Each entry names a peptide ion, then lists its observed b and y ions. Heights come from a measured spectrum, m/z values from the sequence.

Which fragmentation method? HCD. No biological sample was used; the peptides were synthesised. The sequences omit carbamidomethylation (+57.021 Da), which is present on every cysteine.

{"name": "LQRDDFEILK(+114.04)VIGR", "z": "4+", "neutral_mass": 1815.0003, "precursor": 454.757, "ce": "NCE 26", "mass_to_charge": [1130.584, 1017.500, 904.416, 799.515, 775.373, 736.399, 686.865, 686.431, 628.305, 568.313, 565.796, 525.626, 521.324, 509.254, 491.268, 458.245, 456.803, 452.712, 444.293, 400.261, 388.190, 345.224, 343.719, 314.656, 257.143, 242.150, 232.140, 222.650, 175.119, 173.116], "i": [90, 330, 519, 80, 170, 40, 60, 230, 150, 280, 70, 50, 30, 230, 50, 110, 140, 290, 909, 220, 60, 999, 230, 100, 40, 40, 500, 30, 60, 30], "ann": ["b9", "b8", "b7", "y6", "b6", "b11(2+)", "b10(2+)", "y5", "b5", "y13(3+)", "b9(2+)", "y12(3+)", "y8(2+)", "b8(2+)", "b11(3+)", "b10(3+)", "y7(2+)", "b7(2+)", "y4", "y6(2+)", "b6(2+)", "y3", "y5(2+)", "b5(2+)", "b4(2+)", "b2", "y2", "y4(2+)", "y1", "y3(2+)"]}

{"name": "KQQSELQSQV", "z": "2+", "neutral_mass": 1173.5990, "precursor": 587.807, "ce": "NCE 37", "mass_to_charge": [1057.527, 929.469, 842.437, 714.378, 601.294, 472.251, 465.238, 461.235, 421.722, 385.219, 357.693, 333.177, 301.151, 257.161, 246.145, 118.086], "i": [20, 80, 260, 719, 999, 140, 40, 20, 20, 280, 30, 80, 70, 160, 130, 150], "ann": ["b9", "b8", "b7", "b6", "b5", "b4", "b8(2+)", "y4", "b7(2+)", "b3", "b6(2+)", "y3", "b5(2+)", "b2", "y2", "y1"]}

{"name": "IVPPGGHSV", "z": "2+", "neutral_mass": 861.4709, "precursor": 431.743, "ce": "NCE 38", "mass_to_charge": [650.326, 553.273, 456.220, 342.177, 325.666, 277.140, 213.160, 205.118, 118.086], "i": [440, 999, 180, 190, 180, 260, 160, 240, 200], "ann": ["y7", "y6", "y5", "y3", "y7(2+)", "y6(2+)", "b2", "y2", "y1"]}

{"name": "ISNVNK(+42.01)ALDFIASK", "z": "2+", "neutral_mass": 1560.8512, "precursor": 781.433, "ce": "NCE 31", "mass_to_charge": [1448.774, 1361.742, 1257.684, 1247.699, 1148.631, 1144.600, 1034.588, 997.531, 882.504, 864.483, 793.445, 769.420, 724.891, 698.383, 680.361, 629.346, 624.353, 574.819, 565.334, 528.278, 517.798, 499.269, 418.266, 414.235, 315.166, 305.182, 234.145, 201.123, 147.113], "i": [60, 90, 20, 190, 939, 40, 430, 40, 30, 999, 519, 70, 20, 130, 440, 20, 30, 90, 380, 140, 40, 10, 240, 170, 480, 619, 340, 130, 120], "ann": ["y13", "y12", "b11", "y11", "y10", "b10", "y9", "b9", "b8", "y8", "y7", "b7", "y13(2+)", "b6", "y6", "b11(2+)", "y11(2+)", "y10(2+)", "y5", "b5", "y9(2+)", "b9(2+)", "y4", "b4", "b3", "y3", "y2", "b2", "y1"]}

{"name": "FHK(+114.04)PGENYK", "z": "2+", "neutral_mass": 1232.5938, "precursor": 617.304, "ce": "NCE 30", "mass_to_charge": [1087.496, 949.474, 707.336, 610.283, 543.770, 527.273, 475.241, 424.219, 310.176, 285.135, 147.113], "i": [70, 659, 999, 60, 380, 729, 40, 70, 80, 659, 110], "ann": ["b8", "y7", "y6", "y5", "y8(2+)", "b3", "y7(2+)", "y3", "y2", "b2", "y1"]}

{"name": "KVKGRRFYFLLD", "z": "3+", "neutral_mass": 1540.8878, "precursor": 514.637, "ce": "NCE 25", "mass_to_charge": [707.404, 704.932, 657.870, 648.390, 593.822, 591.848, 518.314, 247.129, 134.045], "i": [200, 729, 150, 999, 10, 70, 10, 200, 360], "ann": ["y11(2+)", "b11(2+)", "y10(2+)", "b10(2+)", "y9(2+)", "b9(2+)", "b8(2+)", "y2", "y1"]}

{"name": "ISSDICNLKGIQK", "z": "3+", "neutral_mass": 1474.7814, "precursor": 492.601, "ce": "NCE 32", "mass_to_charge": [1188.641, 1088.541, 1073.614, 960.530, 800.499, 790.340, 686.456, 681.856, 638.340, 594.824, 573.372, 537.310, 480.768, 445.277, 403.182, 400.753, 275.171, 201.123, 147.113], "i": [30, 90, 100, 649, 290, 40, 110, 999, 500, 250, 240, 400, 260, 330, 90, 20, 180, 430, 260], "ann": ["y10", "b10", "y9", "y8", "y7", "b7", "y6", "y12(2+)", "y11(2+)", "y10(2+)", "y5", "y9(2+)", "y8(2+)", "y4", "b4", "y7(2+)", "y2", "b2", "y1"]}